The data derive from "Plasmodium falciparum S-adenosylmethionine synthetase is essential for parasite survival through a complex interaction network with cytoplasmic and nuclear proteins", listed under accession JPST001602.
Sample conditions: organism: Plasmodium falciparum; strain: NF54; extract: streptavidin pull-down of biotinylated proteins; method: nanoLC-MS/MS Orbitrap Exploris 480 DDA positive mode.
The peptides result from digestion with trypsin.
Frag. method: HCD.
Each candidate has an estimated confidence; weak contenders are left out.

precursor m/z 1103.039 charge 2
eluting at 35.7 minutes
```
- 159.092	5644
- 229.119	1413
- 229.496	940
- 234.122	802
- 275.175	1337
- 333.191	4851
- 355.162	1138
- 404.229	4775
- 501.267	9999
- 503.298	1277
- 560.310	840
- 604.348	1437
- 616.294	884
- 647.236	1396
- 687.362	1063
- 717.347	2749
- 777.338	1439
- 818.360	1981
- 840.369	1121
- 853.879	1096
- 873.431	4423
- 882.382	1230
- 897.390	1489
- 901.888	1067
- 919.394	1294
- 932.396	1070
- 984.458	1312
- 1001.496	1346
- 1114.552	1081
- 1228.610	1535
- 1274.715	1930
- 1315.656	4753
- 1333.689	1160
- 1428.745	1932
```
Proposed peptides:
  IDASENFLSNLQGVTDPEQK [confident]
Chemical formula: C94H149N25O36; Bond coverage: 11 of 19
Ion assignments:
```
- 159.092	5644 "n/a"
- 229.119	1413 "b2"
- 229.496	940 "n/a"
- 234.122	802 "n/a"
- 275.175	1337 "y2"
- 333.191	4851 "n/a"
- 355.162	1138 "internal PEQ"
- 404.229	4775 "n/a"
- 501.267	9999 "y4"
- 503.298	1277 "n/a"
- 560.310	840 "n/a"
- 604.348	1437 "n/a"
- 616.294	884 "y5"
- 647.236	1396 "n/a"
- 687.362	1063 "n/a"
- 717.347	2749 "y6"
- 777.338	1439 "b7"
- 818.360	1981 "n/a"
- 840.369	1121 "n/a"
- 853.879	1096 "n/a"
- 873.431	4423 "y8"
- 882.382	1230 "n/a"
- 897.390	1489 "n/a"
- 901.888	1067 "n/a"
- 919.394	1294 "n/a"
- 932.396	1070 "n/a"
- 984.458	1312 "y9-NH3"
- 1001.496	1346 "y9"
- 1114.552	1081 "y10"
- 1228.610	1535 "y11"
- 1274.715	1930 "n/a"
- 1315.656	4753 "y12"
- 1333.689	1160 "n/a"
- 1428.745	1932 "y13"
```